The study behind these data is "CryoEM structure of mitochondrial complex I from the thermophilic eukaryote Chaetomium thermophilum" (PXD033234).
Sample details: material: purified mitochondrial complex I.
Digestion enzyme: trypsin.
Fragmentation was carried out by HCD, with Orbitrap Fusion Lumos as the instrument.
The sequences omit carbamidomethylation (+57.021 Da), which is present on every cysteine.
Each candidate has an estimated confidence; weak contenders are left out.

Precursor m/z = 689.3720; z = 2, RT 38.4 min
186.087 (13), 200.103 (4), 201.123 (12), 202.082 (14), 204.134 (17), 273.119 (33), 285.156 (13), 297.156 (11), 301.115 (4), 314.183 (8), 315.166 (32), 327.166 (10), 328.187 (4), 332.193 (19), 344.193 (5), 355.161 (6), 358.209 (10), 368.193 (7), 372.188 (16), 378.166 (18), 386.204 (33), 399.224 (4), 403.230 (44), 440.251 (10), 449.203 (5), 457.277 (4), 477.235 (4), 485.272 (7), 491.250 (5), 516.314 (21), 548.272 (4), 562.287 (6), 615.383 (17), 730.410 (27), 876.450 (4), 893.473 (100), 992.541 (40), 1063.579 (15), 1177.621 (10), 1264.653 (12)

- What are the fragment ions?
  204.134 y2; 332.193 y3; 403.230 y4; 516.314 y5; 615.383 y6; 730.410 y7; 893.473 y8; 992.541 y9; 1063.579 y10; 1177.621 y11; 1264.653 y12; 201.123 b2; 315.166 b3; 386.204 b4; 485.272 b5; 314.183 y3-H2O; 876.450 y8-NH3; 297.156 b3-H2O; 368.193 b4-H2O; 358.209 a4; 457.277 a5; 186.087 internal-NA; 200.103 internal-AQ; 202.082 internal-SN; 273.119 internal-SNA; 285.156 internal-NAV; 328.187 internal-DVI; 372.188 internal-SNAV; 378.166 internal-VYD; 399.224 internal-DVIA; 449.203 internal-AVYD; 477.235 internal-VYDV; 491.250 internal-YDVI

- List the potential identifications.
  ISNAVYDVIAQGK
Confidence: 99%

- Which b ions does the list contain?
  b2, b3, b4 and b5.

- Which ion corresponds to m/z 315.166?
  Ion: b3. m/z: 315.166. Corresponds to the first 3 residues (ISN), charge 1+.